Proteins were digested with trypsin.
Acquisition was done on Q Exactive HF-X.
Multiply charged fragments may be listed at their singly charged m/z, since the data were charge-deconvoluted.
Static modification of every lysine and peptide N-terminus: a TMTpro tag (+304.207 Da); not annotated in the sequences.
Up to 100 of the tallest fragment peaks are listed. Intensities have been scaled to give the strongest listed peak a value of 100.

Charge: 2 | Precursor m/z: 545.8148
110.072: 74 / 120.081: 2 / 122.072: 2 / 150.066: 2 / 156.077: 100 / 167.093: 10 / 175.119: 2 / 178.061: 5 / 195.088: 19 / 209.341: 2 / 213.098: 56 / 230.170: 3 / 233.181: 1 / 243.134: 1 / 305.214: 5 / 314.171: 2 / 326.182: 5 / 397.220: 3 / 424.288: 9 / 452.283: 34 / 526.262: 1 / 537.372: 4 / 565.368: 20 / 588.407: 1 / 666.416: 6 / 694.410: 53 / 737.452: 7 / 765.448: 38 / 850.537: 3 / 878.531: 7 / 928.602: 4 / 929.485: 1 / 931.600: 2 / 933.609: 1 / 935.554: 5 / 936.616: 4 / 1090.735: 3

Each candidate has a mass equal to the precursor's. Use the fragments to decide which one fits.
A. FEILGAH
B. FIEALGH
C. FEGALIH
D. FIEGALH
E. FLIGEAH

It is B, FIEALGH.

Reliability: 0.99
What each peak is: 156.077 -> y(1) | 213.098 -> y(2) | 326.182 -> y(3) | 397.220 -> y(4) | 526.262 -> y(5) | 452.283 -> b(1) | 565.368 -> b(2) | 694.410 -> b(3) | 765.448 -> b(4) | 878.531 -> b(5) | 935.554 -> b(6) | 195.088 -> y(2)-H2O | 424.288 -> a(1) | 537.372 -> a(2) | 666.416 -> a(3) | 737.452 -> a(4) | 850.537 -> a(5) | 243.134 -> int IE | 314.171 -> int IEA | 110.072 -> imm(H) | 120.081 -> imm(F) | 305.214 -> whole tag